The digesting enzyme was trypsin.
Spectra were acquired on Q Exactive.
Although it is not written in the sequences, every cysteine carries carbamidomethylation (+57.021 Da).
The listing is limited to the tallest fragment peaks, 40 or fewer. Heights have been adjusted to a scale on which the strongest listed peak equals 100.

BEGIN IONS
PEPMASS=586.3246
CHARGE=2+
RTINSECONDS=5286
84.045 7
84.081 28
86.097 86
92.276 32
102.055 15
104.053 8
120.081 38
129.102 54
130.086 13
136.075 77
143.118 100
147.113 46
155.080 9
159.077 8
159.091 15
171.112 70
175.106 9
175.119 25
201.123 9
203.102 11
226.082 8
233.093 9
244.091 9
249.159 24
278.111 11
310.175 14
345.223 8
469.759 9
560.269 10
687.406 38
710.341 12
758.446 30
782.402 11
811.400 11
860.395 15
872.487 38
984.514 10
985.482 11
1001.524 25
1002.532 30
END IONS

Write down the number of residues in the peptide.
12 amino acid residues.

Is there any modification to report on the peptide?
No modification to report.

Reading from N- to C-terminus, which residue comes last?
Arginine (R).

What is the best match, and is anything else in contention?
AVENAGTALGLR 0.99

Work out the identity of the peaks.
immonium E-H2O at 84.045 | immonium L/I at 86.097 | immonium E at 102.055 | a2 at 143.118 | internal GT at 159.077 | b2 at 171.112 | y1 at 175.119 | internal EN-H2O at 226.082 | internal EN at 244.091 | y3 at 345.223 | y7 at 687.406 | y8 at 758.446 | y9 at 872.487 | y10-NH3 at 984.514 | y10 at 1001.524 | y10 iso1 at 1002.532